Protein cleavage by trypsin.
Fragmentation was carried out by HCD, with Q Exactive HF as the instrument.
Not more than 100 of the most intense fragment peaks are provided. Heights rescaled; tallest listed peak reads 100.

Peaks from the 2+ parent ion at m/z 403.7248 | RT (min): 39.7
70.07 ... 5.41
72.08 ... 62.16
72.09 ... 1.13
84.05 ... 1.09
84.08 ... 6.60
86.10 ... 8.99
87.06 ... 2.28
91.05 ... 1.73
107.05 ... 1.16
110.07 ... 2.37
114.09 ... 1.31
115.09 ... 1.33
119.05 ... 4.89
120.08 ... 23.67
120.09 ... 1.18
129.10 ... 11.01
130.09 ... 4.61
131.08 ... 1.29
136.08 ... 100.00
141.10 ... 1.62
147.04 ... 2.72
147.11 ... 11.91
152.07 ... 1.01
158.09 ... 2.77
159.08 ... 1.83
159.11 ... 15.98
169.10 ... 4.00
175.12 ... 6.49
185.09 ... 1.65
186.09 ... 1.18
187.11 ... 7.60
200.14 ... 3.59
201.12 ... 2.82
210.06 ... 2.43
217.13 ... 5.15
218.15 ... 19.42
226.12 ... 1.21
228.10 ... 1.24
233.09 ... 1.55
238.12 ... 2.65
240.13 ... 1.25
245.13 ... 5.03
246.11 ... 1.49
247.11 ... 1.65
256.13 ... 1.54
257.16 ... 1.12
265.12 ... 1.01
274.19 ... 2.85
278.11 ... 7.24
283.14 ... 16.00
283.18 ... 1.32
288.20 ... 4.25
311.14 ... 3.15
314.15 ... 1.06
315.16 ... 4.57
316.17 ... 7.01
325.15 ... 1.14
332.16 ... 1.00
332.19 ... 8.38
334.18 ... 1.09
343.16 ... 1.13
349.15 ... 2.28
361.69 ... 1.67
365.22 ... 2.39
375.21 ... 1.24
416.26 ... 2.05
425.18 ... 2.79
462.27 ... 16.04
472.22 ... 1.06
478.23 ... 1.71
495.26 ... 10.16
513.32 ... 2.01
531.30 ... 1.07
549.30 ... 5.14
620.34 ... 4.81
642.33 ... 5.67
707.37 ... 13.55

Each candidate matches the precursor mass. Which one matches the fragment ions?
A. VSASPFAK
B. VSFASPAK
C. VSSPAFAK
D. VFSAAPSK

VSASPFAK (A).

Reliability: 0.99
Peaks accounted for:
  147.11 y1
  218.15 y2
  365.22 y3
  462.27 y4
  549.30 y5
  620.34 y6
  707.37 y7
  187.11 b2
  129.10 y1-H2O
  130.09 y1-NH3
  200.14 y2-H2O
  201.12 y2-NH3
  531.30 y5-H2O
  169.10 b2-H2O
  240.13 b3-H2O
  642.33 b7-H2O
  159.11 a2
  131.08 internal-SA-CO
  159.08 internal-SA
  185.09 internal-SP
  217.13 internal-PF-CO
  228.10 internal-SAS-H2O
  238.12 internal-ASP-H2O
  245.13 internal-PF
  246.11 internal-SAS
  256.13 internal-ASP
  314.15 internal-SPF-H2O
  316.17 internal-PFA
  332.16 internal-SPF
  343.16 internal-SASP
  70.07 immonium P
  72.08 immonium V
  84.08 immonium K-NH3
  120.08 immonium F